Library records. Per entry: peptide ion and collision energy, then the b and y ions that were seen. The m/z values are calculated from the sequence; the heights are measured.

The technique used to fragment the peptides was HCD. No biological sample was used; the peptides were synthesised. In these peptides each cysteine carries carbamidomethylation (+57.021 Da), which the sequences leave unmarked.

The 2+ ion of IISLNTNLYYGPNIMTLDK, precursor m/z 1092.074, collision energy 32
147.11   14 <y1>
227.18   31 <b2>
262.14   20 <y2>
314.21   31 <b3>
375.22   17 <y3>
476.27   30 <y4>
607.31   41 <y5>
931.49   46 <y8>
988.51   100 <y9>
1151.58   75 <y10>
1314.64   46 <y11>
1427.72   17 <y12>

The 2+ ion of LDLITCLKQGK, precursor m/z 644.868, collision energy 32
147.11   5 <y1>
204.13   12 <y2>
229.12   37 <b2>
332.19   9 <y3>
342.20   52 <b3>
417.73   13 <y7++>
455.29   2 <b4>
460.29   12 <y4>
474.27   10 <y8++>
530.81   17 <y9++>
556.33   1 <b5>
573.37   10 <y5>
588.33   14 <y10++>
716.36   6 <b6>
733.40   28 <y6>
834.45   100 <y7>
947.53   33 <y8>
1060.62   10 <y9>
1175.65   7 <y10>

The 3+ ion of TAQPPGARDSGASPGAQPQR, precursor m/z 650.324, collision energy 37
173.09   14 <b2>
175.12   8 <y1>
377.20   13 <y7++>
400.23   11 <y3>
599.33   5 <y5>
656.35   12 <y6>
727.86   4 <y15++>
753.40   20 <y7>
776.38   65 <y16++>
824.91   100 <y17++>
888.94   6 <y18++>
1055.52   6 <y11>
1170.55   5 <y12>

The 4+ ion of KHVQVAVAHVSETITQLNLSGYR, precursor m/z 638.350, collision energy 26
175.12   43 <y1>
338.18   8 <y2>
395.20   27 <y3>
482.24   93 <y4>
526.28   14 <y9++>
534.30   27 <b15+++>
535.32   10 <b10++>
595.32   64 <y5>
643.35   24 <b12++>
693.88   80 <b13++>
709.36   100 <y6>
729.39   16 <y20+++>
750.42   71 <b14++>
800.94   31 <b15++>
822.45   54 <y7>
864.97   76 <b16++>
921.52   14 <b17++>

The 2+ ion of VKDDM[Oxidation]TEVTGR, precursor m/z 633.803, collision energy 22
228.17   38 <b2>
232.14   5 <y2>
333.19   20 <y3>
343.20   13 <b3>
432.26   17 <y4>
458.22   21 <b4>
561.30   8 <y5>
584.27   43 <y10++>
662.35   11 <y6>
809.38   22 <y7>
835.35   12 <b7>
924.41   12 <y8>
934.42   11 <b8>
1039.44   100 <y9>

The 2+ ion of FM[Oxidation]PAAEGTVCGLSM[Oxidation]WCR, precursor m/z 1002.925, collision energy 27
175.12   5 <y1>
295.11   25 <b2>
335.15   4 <y2>
463.20   4 <b4>
534.24   6 <b5>
663.28   5 <b6>
755.30   7 <y5>
855.87   100 <y15++>
925.40   14 <y7>
1085.43   26 <y8>
1184.50   12 <y9>
1285.55   6 <y10>
1342.57   26 <y11>
1471.61   17 <y12>
1542.65   15 <y13>
1710.74   26 <y15>

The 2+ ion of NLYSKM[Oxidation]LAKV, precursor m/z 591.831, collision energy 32
118.09   4 <y1>
228.13   76 <b2>
246.18   49 <y2>
317.22   9 <y3>
391.20   35 <b3>
396.74   5 <y7++>
430.30   8 <y4>
478.27   41 <y8++>
533.29   3 <b9++>
534.81   19 <y9++>
577.34   14 <y5>
606.32   4 <b5>
705.43   12 <y6>
753.36   10 <b6>
792.46   62 <y7>
866.44   12 <b7>
937.48   26 <b8>
955.53   100 <y8>
1068.61   2 <y9>

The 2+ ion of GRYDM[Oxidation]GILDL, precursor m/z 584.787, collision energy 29
132.10   23 <y1>
214.13   2 <b2>
247.13   67 <y2>
320.13   1 <b5++>
348.64   9 <b6++>
360.21   12 <y3>
377.19   1 <b3>
405.18   21 <b7++>
461.73   6 <b8++>
492.22   7 <b4>
519.24   4 <b9++>
639.26   13 <b5>
696.28   48 <b6>
809.36   100 <b7>
922.45   75 <b8>
1037.47   42 <b9>

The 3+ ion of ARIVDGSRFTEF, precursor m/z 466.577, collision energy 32
166.09   100 <y1>
228.15   10 <b2>
341.23   10 <b3>
428.24   15 <b8++>
440.30   10 <b4>
552.30   21 <b10++>
555.32   18 <b5>
616.82   39 <b11++>